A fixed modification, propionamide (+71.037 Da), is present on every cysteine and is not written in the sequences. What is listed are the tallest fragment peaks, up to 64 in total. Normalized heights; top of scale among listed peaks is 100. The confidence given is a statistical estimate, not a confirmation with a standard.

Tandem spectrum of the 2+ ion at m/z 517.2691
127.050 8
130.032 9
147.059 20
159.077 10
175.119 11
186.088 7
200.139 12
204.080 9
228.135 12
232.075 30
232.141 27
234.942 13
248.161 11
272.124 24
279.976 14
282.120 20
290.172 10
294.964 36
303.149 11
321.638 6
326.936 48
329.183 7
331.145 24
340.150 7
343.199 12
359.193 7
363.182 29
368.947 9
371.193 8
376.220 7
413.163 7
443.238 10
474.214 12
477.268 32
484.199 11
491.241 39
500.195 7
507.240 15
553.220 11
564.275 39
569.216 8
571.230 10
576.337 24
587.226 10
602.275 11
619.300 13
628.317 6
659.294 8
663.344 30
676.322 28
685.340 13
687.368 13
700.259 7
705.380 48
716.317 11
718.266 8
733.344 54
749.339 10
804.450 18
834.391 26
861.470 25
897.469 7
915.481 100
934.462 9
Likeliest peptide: VGDVVGTGSSR
Assignment confidence: 90%
PTMs: none | Elemental formula: C41H72N14O17 | Calculated monoisotopic mass: 1032.5200 Da | Residues the ladder does not order: G2-D3, G6-S10
Peak assignments:
- y1, 175.119
- b3, 272.124
- a4, 343.199
- b4, 371.193
- y6, 564.275
- y7, 663.344
- y10, 934.462

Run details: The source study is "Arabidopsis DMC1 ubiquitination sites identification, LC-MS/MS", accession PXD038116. The study asks how the meiotic recombinase DMC1 of Arabidopsis is ubiquitinated and degraded. Recombinant DMC1 expressed in and purified from E. coli was ubiquitinated in vitro and analysed by LC-MS/MS to map ubiquitinated lysines. Recorded for this sample: organism: Arabidopsis thaliana; material: recombinant DMC1 protein purified from Escherichia coli; treatment: in vitro ubiquitination assay. Enzyme: trypsin. These spectra were measured on Orbitrap Fusion Lumos.